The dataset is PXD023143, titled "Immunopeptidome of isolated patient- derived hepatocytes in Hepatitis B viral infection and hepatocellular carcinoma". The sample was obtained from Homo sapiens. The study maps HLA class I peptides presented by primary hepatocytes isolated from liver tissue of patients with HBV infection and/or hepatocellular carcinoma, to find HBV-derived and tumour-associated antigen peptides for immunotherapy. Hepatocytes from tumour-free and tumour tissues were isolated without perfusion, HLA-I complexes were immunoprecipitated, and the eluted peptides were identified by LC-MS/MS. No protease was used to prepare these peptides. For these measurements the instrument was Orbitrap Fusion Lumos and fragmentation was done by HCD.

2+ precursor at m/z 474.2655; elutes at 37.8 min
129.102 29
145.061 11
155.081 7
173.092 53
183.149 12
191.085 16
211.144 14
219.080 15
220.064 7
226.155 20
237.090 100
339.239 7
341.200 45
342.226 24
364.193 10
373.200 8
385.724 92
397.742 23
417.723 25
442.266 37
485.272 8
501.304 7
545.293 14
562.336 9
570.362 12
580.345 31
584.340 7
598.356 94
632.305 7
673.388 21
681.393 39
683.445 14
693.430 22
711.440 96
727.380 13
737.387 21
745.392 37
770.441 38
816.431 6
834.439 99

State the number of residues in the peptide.
Length: 9 residues.

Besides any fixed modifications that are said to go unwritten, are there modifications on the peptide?
Reportable modification: yes; oxidation on M8.

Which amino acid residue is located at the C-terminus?
Alanine, i.e. A.

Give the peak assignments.
237.090: y2 +M[+15.9949]A; 737.387: y7; 834.439: y8 +P; 417.723: y8(2+); 211.144: b2 +IP; 339.239: b3 +K; 598.356: b6 +GTT; 711.440: b7 +I; 173.092: y2-CH4SO; 219.080: y2-H2O; 545.293: y6-CH4SO; 673.388: y7-CH4SO; 770.441: y8-CH4SO; 816.431: y8-H2O; 385.724: y8-CH4SO(2+); 580.345: b6-H2O; 693.430: b7-H2O; 183.149: a2; 570.362: a6; 683.445: a7; 442.266: precursor-CH4SO(2+); 226.155: internal PK; 485.272: internal PKGTT

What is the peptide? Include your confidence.
IPKGTTIM[+15.9949]A
Certainty: confident, 99%

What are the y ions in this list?
y2, y7 and y8.